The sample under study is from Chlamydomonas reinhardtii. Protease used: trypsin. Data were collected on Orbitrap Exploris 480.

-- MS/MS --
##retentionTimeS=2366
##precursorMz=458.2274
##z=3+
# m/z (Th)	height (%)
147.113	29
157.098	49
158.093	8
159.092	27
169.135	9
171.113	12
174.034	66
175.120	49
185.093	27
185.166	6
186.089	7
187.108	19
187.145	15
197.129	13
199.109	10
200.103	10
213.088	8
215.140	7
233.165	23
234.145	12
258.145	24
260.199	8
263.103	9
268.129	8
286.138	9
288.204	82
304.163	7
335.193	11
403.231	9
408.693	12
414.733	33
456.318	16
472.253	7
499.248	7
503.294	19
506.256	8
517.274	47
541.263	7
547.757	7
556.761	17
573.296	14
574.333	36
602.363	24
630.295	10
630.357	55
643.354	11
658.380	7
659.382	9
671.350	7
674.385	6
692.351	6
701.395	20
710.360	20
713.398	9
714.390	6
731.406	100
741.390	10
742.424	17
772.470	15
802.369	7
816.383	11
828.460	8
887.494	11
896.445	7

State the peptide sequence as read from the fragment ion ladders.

In neutral form, the 3+ precursor at m/z 458.2274 has a mass of 1371.660 Da.

In the y series, reading runs from the C-terminus and begins at water plus a proton (19.018):
y1 147.113: +128.095 = K
y2 234.145: +87.032 = S
y3 335.193: +101.048 = T
y4 472.253: +137.060 = H
y5 573.296: +101.043 = T
y6 710.360: +137.064 = H
y7 896.445: +186.085 = W
Between the last y ion and the whole peptide (MH+): 476.22 = a gap that this step does not resolve

From these steps alone: <gap 476.22>WHTHTSK.

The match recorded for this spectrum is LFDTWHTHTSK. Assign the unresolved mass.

476.22 Da is LFDT, whose residues add up to 476.227.
Whole peptide: calculated 1371.657 Da, measured 1371.660.

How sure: confident, 99%
Peaks accounted for:
147.113 → y1
234.145 → y2
335.193 → y3
472.253 → y4
573.296 → y5
710.360 → y6
896.445 → y7
499.248 → y8^2
556.761 → y9^2
630.295 → y10^2
159.092 → y3-18^2
692.351 → y6-18
547.757 → y9-18^2
233.165 → a2
Probably co-isolated: SPTLNDLR, 2+, precursor 458.25. Ions: y1 175.120, b2 185.093, b3 286.138, y2 288.204, y3 403.231, y4 517.274, y5 630.357, y6 731.406, y7 828.460